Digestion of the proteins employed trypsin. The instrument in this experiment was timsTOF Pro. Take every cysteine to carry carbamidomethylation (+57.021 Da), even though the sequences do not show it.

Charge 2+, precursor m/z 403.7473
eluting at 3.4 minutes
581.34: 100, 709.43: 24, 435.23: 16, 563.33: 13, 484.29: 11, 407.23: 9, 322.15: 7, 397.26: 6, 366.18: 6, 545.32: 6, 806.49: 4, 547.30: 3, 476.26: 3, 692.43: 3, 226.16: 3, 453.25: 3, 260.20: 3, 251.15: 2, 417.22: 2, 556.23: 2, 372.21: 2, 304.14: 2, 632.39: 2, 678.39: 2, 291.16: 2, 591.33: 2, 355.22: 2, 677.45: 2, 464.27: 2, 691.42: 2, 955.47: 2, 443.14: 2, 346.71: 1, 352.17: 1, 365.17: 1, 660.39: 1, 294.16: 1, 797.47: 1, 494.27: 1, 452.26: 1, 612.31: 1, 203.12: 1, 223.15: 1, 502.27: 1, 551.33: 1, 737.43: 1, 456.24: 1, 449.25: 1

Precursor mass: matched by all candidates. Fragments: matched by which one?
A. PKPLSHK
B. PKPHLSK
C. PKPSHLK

C. Matched b and y ion counts: 6 for A, 6 for B and 9 for C.

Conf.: 0.99
Annotation: y5 (581.34) | y6 (709.43) | internal PSHL (435.23) | y5-H2O (563.33) | y4 (484.29) | internal PSH (322.15) | y3 (397.26) | precursor (806.49) | b5 (547.30) | b2 (226.16) | y2 (260.20) | internal HL (251.15) | internal PSH-H2O (304.14) | a6 (632.39) | y6++ (355.22) | y6-H2O (691.42) | y6-NH3++ (346.71) | b6 (660.39)